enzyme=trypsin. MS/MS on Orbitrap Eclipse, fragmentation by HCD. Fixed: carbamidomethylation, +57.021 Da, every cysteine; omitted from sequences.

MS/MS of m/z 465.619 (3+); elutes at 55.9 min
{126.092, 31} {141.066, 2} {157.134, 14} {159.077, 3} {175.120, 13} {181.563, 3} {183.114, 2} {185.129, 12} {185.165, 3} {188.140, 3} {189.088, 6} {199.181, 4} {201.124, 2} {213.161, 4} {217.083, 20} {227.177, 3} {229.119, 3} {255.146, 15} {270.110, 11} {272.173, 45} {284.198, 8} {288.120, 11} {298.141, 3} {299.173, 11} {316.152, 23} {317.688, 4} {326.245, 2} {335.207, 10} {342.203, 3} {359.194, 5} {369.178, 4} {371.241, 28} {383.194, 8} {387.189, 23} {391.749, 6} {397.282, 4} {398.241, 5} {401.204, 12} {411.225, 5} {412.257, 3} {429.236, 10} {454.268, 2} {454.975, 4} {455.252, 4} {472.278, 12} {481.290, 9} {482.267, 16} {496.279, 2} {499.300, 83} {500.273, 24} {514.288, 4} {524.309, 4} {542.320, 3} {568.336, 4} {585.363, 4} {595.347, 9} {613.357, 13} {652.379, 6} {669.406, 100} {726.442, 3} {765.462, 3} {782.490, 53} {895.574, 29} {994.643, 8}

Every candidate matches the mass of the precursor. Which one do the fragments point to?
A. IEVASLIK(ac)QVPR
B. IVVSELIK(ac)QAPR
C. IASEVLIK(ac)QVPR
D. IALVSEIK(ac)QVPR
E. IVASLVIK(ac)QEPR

Answer: C

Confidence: 99%
Peaks accounted for: 669.406 = y5, 499.300 = y4, 782.490 = y6, 272.173 = y2, 126.092 = imm K(ac)-17, 895.574 = y7, 371.241 = y3, 500.273 = b5, 316.152 = internal SEV, 387.189 = internal ASEV, 217.083 = internal SE, 482.267 = b5-18, 255.146 = y2-17, 157.134 = a2, 613.357 = b6, 175.120 = y1, 401.204 = b4, 185.129 = b2, 472.278 = a5, 299.173 = internal K(ac)Q, 288.120 = internal ASE, 270.110 = internal ASE-18, 335.207 = y5^2, 429.236 = internal SEVL, 595.347 = b6-18, 481.290 = y4-18, 994.643 = y8, 383.194 = b4-18, 284.198 = internal IK(ac), 652.379 = y5-17, 189.088 = internal SE-28, 391.749 = y6^2, 398.241 = internal K(ac)QV, 213.161 = internal VL, 585.363 = a6, 199.181 = internal LI-28, 397.282 = internal LIK(ac), 298.141 = internal SEV-18, 412.257 = internal IK(ac)Q, 765.462 = y6-17, 342.203 = internal EVL, 185.165 = internal VL-28, 229.119 = internal EV, 227.177 = internal LI, 726.442 = b7, 159.077 = internal AS, 201.124 = internal EV-28, 326.245 = internal VLI, 141.066 = internal AS-18